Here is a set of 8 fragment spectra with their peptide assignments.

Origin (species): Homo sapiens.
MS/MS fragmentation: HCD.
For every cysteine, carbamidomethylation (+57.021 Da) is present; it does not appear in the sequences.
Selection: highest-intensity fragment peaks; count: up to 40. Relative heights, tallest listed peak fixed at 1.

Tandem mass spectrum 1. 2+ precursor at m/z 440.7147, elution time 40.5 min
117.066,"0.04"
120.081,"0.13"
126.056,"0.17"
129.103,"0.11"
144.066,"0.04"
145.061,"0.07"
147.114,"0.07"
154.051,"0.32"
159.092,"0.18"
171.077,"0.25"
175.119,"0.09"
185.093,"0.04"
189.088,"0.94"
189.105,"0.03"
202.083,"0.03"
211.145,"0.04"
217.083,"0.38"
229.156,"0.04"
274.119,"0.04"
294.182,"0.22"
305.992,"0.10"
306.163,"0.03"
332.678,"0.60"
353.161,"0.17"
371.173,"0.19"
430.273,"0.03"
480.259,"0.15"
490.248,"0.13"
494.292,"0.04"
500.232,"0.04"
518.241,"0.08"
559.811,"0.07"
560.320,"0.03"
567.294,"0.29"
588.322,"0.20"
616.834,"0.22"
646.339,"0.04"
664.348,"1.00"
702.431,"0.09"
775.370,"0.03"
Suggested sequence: SEPSWFK 99%
Matched intensity: 69% | Species: Homo sapiens
Annotation:
- 120.081: Imm-F
- 129.103: y1-H2O
- 147.114: y1
- 159.092: Imm-W
- 185.093: internal-PS
- 189.088: a2
- 217.083: b2
- 274.119: internal-SW
- 294.182: y2
- 332.678: y5^2+
- 353.161: internal-PSW-H2O
- 371.173: internal-PSW
- 480.259: y3
- 518.241: internal-PSWF
- 567.294: y4
- 646.339: y5-H2O
- 664.348: y5

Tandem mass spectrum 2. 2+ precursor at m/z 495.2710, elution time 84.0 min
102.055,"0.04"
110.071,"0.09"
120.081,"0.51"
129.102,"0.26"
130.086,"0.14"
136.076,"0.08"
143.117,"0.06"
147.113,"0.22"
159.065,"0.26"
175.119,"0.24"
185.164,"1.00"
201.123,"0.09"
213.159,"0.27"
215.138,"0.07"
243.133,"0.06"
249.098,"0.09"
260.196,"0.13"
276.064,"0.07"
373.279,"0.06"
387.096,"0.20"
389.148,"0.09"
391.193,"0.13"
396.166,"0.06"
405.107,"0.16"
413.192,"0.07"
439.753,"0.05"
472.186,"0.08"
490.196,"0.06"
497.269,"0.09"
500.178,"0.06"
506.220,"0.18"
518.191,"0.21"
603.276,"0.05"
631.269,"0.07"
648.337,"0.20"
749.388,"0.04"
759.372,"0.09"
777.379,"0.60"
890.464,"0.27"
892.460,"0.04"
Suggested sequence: VLECDIIK 90%
Matched intensity: 63%
Annotation:
- 102.055: Imm-E
- 129.102: y1-H2O
- 130.086: y1-NH3
- 147.113: y1
- 185.164: a2
- 213.159: b2
- 215.138: internal-LE-CO
- 243.133: internal-LE
- 260.196: y2
- 276.064: internal-CD
- 373.279: y3
- 387.096: internal-ECD-H2O
- 389.148: internal-CDI
- 405.107: internal-ECD
- 518.191: internal-LECD
- 648.337: y5
- 759.372: y6-H2O
- 777.379: y6
- 890.464: y7

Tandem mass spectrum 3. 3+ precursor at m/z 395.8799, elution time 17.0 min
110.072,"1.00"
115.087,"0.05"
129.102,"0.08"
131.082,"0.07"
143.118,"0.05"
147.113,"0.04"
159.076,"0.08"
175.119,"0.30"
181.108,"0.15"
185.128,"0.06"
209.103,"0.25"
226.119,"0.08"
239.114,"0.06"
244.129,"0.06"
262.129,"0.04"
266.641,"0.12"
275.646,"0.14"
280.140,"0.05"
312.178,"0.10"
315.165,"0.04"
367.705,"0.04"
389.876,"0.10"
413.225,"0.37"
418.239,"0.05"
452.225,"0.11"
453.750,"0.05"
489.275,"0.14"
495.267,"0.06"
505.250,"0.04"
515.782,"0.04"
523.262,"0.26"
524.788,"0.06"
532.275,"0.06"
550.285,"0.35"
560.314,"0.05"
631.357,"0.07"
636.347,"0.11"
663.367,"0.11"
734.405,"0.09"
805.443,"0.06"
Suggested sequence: HAATAALHTHR 99%
Matched intensity: 86% | Species: Homo sapiens
Annotation:
- 110.072: Imm-H
- 175.119: y1
- 181.108: a2
- 185.128: internal-AL
- 209.103: b2
- 226.119: internal-AAT-H2O
- 239.114: internal-HT
- 244.129: internal-AAT
- 262.129: b3-H2O
- 266.641: y4-H2O^2+
- 275.646: y4^2+
- 280.140: b3
- 312.178: y2
- 315.165: internal-AATA
- 367.705: y6^2+
- 389.876: precursor-H2O^3+
- 413.225: y3
- 452.225: b5
- 453.750: y8^2+
- 495.267: a6
- 505.250: b6-H2O
- 515.782: y10-H2O^2+
- 523.262: b6
- 524.788: y10^2+
- 532.275: y4-H2O
- 550.285: y4
- 636.347: b7
- 663.367: y5
- 734.405: y6
- 805.443: y7

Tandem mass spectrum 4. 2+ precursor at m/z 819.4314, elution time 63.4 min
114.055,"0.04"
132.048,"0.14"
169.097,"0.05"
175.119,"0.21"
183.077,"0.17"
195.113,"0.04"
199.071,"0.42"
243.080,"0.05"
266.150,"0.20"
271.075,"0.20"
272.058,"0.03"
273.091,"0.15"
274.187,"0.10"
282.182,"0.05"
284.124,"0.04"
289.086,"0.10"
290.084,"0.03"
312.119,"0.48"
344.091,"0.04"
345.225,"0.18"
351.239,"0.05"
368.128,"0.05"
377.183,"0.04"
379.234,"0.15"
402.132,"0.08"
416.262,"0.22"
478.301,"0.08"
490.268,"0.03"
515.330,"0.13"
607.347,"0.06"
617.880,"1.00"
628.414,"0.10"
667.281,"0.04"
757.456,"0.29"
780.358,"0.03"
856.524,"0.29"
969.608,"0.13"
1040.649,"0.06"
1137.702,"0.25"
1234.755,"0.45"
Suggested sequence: (carb)-ACEPPALVELVAAVR 90%
Matched intensity: 65% | Species: Homo sapiens
Annotation:
- 169.097: internal-PA
- 175.119: y1
- 195.113: internal-PP
- 266.150: internal-PPA
- 274.187: y2
- 282.182: internal-PAL
- 345.225: y3
- 379.234: y7^2+
- 416.262: y4
- 478.301: internal-PPALV
- 515.330: y5
- 607.347: internal-PPALVE
- 617.880: y12^2+
- 628.414: y6
- 757.456: y7
- 856.524: y8
- 969.608: y9
- 1040.649: y10
- 1137.702: y11
- 1234.755: y12

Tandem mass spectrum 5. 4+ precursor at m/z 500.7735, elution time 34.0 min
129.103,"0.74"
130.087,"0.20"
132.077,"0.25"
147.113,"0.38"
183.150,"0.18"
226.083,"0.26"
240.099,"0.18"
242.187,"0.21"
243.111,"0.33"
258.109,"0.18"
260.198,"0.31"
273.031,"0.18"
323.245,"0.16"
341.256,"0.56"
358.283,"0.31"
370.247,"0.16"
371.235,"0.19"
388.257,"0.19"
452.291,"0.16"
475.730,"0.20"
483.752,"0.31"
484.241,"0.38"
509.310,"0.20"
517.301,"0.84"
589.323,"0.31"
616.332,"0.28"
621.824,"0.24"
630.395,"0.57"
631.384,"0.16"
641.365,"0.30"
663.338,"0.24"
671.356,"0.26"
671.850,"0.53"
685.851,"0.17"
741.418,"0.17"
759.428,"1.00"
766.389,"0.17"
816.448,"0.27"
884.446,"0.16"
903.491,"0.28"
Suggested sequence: KLVQGDQDKTEQLEQLK 99%
Matched intensity: 56% | Species: Homo sapiens
Annotation:
- 129.103: y1-H2O
- 130.087: y1-NH3
- 147.113: y1
- 240.099: internal-EQ-H2O
- 242.187: b2
- 258.109: internal-EQ
- 260.198: y2
- 323.245: b3-H2O
- 341.256: b3
- 370.247: y3-H2O
- 388.257: y3
- 452.291: b4-NH3
- 509.310: b5-NH3
- 517.301: y4
- 616.332: y10^2+
- 621.824: b11^2+
- 641.365: b6
- 671.356: y11-H2O^2+
- 671.850: y11-NH3^2+
- 685.851: b12^2+
- 741.418: y6-NH3
- 766.389: y13^2+
- 884.446: b8

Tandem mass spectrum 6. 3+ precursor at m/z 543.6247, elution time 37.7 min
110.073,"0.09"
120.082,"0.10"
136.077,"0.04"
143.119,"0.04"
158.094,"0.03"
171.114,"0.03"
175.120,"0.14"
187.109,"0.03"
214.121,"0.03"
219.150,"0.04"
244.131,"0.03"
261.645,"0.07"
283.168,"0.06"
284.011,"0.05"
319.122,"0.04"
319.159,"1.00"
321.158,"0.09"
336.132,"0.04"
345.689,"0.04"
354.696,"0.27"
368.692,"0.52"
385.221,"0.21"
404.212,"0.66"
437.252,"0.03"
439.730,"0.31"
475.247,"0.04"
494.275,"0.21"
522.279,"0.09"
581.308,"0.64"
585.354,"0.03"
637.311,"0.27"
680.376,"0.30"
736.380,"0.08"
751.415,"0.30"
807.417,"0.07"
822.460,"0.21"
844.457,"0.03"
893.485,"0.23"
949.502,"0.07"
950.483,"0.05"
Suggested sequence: RLDHDVAAAVSGVYR 99%
Matched intensity: 89% | Species: Homo sapiens
Annotation:
- 110.073: Imm-H
- 136.077: Imm-Y
- 143.119: internal-VA-CO
- 158.094: y1-NH3
- 171.114: internal-VA
- 175.120: y1
- 187.109: internal-VS
- 214.121: internal-AAA
- 244.131: internal-VSG
- 261.645: b4^2+
- 319.159: b5^2+
- 321.158: y2-NH3
- 368.692: b6^2+
- 385.221: b3
- 404.212: b7^2+
- 437.252: y3
- 439.730: b8^2+
- 475.247: b9^2+
- 494.275: y4
- 522.279: b4
- 581.308: y5
- 637.311: b5
- 680.376: y6
- 736.380: b6
- 751.415: y7
- 807.417: b7
- 822.460: y8
- 893.485: y9
- 949.502: b9

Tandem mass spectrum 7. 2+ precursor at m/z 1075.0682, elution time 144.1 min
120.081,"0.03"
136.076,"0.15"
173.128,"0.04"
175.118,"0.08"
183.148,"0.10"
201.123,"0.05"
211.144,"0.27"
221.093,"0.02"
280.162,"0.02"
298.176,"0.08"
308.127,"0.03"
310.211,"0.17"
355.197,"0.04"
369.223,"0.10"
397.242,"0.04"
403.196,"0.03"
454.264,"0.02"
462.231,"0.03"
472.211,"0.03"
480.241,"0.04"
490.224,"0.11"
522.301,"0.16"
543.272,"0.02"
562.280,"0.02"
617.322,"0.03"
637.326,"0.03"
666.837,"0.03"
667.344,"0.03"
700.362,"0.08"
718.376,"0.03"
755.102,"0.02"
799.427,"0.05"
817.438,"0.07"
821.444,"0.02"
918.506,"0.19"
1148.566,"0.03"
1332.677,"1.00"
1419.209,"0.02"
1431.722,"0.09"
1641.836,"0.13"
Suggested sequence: SLYGSPLVPSTEPALDFSLR 90%
Matched intensity: 85% | Species: Homo sapiens
Annotation:
- 120.081: Imm-F
- 136.076: Imm-Y
- 173.128: a2
- 175.118: y1
- 183.148: internal-PL-CO
- 201.123: b2
- 211.144: internal-PL
- 221.093: internal-YG
- 280.162: internal-SPL-H2O
- 298.176: internal-SPL
- 310.211: internal-PLV
- 355.197: internal-GSPL
- 397.242: internal-SPLV
- 403.196: b4-H2O
- 490.224: b5-H2O
- 522.301: y4
- 637.326: y5
- 666.837: y12^2+
- 667.344: y12^2+ M+1
- 700.362: b7-H2O
- 718.376: b7
- 799.427: b8-H2O
- 817.438: b8
- 821.444: y7
- 918.506: y8
- 1332.677: y12
- 1431.722: y13

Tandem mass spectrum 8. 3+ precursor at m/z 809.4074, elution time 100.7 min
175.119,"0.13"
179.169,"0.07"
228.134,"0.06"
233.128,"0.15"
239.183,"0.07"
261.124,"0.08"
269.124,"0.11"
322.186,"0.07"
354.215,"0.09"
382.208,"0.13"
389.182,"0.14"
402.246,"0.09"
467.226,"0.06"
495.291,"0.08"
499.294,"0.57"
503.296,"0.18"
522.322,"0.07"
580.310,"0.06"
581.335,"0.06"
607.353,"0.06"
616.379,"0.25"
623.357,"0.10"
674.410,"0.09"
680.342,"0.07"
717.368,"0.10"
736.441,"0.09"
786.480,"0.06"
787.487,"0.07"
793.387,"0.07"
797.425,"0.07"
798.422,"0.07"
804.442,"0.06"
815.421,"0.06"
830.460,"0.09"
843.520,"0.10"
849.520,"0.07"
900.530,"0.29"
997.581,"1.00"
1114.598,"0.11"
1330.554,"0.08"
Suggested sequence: FAGYQLYDNEEVPGGGIITGIGR 90%
Matched intensity: 59% | Species: Homo sapiens
Annotation:
- 175.119: y1
- 228.134: internal-GGI
- 269.124: internal-PGGG
- 382.208: internal-PGGGI
- 402.246: y4
- 495.291: internal-PGGGII
- 499.294: y11^2+
- 503.296: y5
- 616.379: y6
- 680.342: b6
- 786.480: y8
- 900.530: y10
- 997.581: y11
- 1330.554: b11